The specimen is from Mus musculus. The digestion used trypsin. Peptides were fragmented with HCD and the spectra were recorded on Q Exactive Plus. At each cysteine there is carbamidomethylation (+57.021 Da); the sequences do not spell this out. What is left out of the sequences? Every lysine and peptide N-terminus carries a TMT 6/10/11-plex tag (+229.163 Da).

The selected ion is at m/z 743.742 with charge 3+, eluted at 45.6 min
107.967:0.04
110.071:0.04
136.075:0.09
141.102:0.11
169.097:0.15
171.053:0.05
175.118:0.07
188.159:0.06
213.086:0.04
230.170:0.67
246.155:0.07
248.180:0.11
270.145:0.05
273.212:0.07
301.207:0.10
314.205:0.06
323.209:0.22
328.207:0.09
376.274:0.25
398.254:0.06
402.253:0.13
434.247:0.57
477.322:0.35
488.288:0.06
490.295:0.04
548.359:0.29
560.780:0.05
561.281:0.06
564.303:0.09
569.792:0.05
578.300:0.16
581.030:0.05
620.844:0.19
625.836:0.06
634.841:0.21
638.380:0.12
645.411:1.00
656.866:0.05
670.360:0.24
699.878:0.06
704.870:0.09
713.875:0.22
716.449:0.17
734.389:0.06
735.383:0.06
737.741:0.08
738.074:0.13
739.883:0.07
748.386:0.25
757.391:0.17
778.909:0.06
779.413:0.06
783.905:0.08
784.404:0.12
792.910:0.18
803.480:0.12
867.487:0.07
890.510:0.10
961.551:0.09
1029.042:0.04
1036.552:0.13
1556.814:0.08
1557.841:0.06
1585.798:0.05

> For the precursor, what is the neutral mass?
The m/z less the proton mass (1.00728), all multiplied by 3, is 2228.204 Da.

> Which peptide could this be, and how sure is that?
ATPRPDSNSLASSAPATK
Confidence: confident, 99%

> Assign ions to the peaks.
y1 376.274
y2 477.322
y3 548.359
y4 645.411
y4(2+) 323.209
y5 716.449
y6 803.480
y7 890.510
y8 961.551
b1 301.207
b2 402.253
b4(2+) 328.207
b6 867.487
b6(2+) 434.247
b9(2+) 578.300
b10(2+) 634.841
b11(2+) 670.360
b12(2+) 713.875
b13(2+) 757.391
b14(2+) 792.910
y4-18(2+) 314.205
y14-18 1556.814
y14-18(2+) 778.909
b4-17 638.380
b9-17(2+) 569.792
b10-18(2+) 625.836
b12-18(2+) 704.870
b13-18(2+) 748.386
b14-18(2+) 783.905
b14-17(2+) 784.404
a1 273.212
precursor-18(3+) 737.741
precursor-17(3+) 738.074
int(AP-28) 141.102
int(AP) 169.097
int(PD) 213.086
int(PAT) 270.145
intact tag 230.170
y14-18(2+) 13C 779.413

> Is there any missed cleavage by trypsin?
It has none.

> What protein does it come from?
Treacle protein (Tcof1, O08784), residues 1065 to 1082.

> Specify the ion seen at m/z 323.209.
The ion y4(2+) accounts for m/z 323.209: the last 4 residues (PATK), charge 2+.